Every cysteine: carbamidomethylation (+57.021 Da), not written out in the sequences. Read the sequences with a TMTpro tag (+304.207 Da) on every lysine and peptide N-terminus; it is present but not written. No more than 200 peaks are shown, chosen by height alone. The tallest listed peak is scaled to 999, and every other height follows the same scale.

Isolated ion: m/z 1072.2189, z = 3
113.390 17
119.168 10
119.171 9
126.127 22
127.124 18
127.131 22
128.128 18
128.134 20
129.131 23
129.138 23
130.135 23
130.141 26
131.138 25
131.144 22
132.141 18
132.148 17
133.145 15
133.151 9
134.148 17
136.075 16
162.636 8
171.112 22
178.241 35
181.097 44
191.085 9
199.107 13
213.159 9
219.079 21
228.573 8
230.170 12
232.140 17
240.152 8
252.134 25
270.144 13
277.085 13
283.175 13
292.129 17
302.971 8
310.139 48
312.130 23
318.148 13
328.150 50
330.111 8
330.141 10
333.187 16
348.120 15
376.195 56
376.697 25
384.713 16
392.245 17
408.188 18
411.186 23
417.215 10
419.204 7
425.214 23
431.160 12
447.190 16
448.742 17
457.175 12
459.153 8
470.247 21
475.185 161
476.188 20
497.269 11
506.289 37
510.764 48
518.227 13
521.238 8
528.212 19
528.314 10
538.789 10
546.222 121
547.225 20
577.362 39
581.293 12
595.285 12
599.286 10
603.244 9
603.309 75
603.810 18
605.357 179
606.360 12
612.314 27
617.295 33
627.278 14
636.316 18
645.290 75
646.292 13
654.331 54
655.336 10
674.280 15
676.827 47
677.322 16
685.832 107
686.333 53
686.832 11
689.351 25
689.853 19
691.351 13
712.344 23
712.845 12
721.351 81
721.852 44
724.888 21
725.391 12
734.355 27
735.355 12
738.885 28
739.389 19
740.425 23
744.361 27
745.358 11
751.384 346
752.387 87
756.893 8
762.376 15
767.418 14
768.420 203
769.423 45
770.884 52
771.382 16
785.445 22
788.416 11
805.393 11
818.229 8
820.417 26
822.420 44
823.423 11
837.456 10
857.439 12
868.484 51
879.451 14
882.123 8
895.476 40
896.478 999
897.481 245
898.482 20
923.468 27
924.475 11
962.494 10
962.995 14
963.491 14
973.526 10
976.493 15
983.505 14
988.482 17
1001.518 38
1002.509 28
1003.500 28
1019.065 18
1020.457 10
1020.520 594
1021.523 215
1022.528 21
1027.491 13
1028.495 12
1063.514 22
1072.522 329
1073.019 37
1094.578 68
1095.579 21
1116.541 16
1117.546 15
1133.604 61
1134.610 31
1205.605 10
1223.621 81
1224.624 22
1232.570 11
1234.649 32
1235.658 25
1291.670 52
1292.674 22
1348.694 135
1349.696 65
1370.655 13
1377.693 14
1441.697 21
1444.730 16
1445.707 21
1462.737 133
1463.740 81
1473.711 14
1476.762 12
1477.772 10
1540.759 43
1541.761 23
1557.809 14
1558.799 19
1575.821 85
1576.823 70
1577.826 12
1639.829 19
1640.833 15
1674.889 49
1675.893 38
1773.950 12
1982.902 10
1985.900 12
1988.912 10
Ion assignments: 232.140: y2, 333.187: y3, 470.247: y4, 654.331: y6, 751.384: y7, 376.195: y7^2, 822.420: y8, 923.468: y9, 1020.520: y10, 510.764: y10^2, 1133.604: y11, 1234.649: y12, 1291.670: y13, 1348.694: y14, 1462.737: y15, 1575.821: y16, 788.416: y16^2, 1674.889: y17, 1773.950: y18, 392.245: b1, 506.289: b2, 605.357: b3, 768.420: b4, 896.478: b5, 1094.578: b7, 1223.621: b8, 1370.655: b9, 1441.697: b10, 1540.759: b11, 1639.829: b12, 636.316: y6-18, 734.355: y7-17, 805.393: y8-17, 1002.509: y10-18, 1003.500: y10-17, 1444.730: y15-18, 1445.707: y15-17, 1557.809: y16-18, 1558.799: y16-17, 879.451: b5-17, 1205.605: b8-18, 1377.693: b10-64, 1476.762: b11-64, 577.362: a3, 740.425: a4, 868.484: a5, 171.112: int. AV, 181.097: int. PT-18, 191.085: int. M(+15.99)A-28, 199.107: int. PT, 213.159: int. VL, 219.079: int. M(+15.99)A, 252.134: int. PTA-18, 270.144: int. PTA, 277.085: int. EM(+15.99), 292.129: int. YQ, 310.139: int. PTE-18, 318.148: int. M(+15.99)AV, 328.150: int. PTE, 330.111: int. EM(+15.99)A-18, 330.141: int. NGGT, 348.120: int. EM(+15.99)A, 417.215: int. M(+15.99)AVV, 419.204: int. PPSH, 447.190: int. EM(+15.99)AV, 475.185: int. PTEM(+15.99), 546.222: int. PTEM(+15.99)A, 645.290: int. PTEM(+15.99)AV, 136.075: imm(Y), 126.127: reporter, 127.124: reporter, 127.131: reporter, 128.128: reporter, 128.134: reporter, 129.131: reporter, 129.138: reporter, 130.135: reporter, 130.141: reporter, 131.138: reporter, 131.144: reporter, 132.141: reporter, 132.148: reporter, 133.145: reporter, 133.151: reporter, 134.148: reporter, 376.697: y7^2 isotope, 476.188: int. PTEM(+15.99) isotope, 547.225: int. PTEM(+15.99)A isotope, 606.360: b3 isotope, 646.292: int. PTEM(+15.99)AV isotope, 655.336: y6 isotope, 735.355: y7-17 isotope, 752.387: y7 isotope, 769.423: b4 isotope, 823.423: y8 isotope, 897.481: b5 isotope, 898.482: b5 2nd isotope, 924.475: y9 isotope, 1021.523: y10 isotope, 1022.528: y10 2nd isotope, 1095.579: b7 isotope, 1134.610: y11 isotope, 1224.624: b8 isotope, 1235.658: y12 isotope, 1292.674: y13 isotope, 1349.696: y14 isotope, 1463.740: y15 isotope, 1477.772: b11-64 isotope, 1541.761: b11 isotope, 1576.823: y16 isotope, 1577.826: y16 2nd isotope, 1640.833: b12 isotope, 1675.893: y17 isotope
Proposed peptides:
#1 SNVYQPTEM(+15.99)AVVLNGGTIPTAPPSHTGR, firm
Modifications: oxidation on M9 | Molecular formula: C133[13C]7H225N37[15N]2O45S | Calculated mass: 3213.6413 Da | Mass error: -2.0 ppm | Matched intensity: 75% | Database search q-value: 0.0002 | Measured neutral mass: 3213.635 Da | Order not shown by the fragments: P6-T7, P23-S24, G27-R28

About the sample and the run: This one is from Homo sapiens. Conditions of this sample: strain: GSC456; material: glioblastoma stem cells; health: glioblastoma; fraction: 04. Digestion protease: trypsin. Spectra from Orbitrap Fusion Lumos, fragmentation method HCD.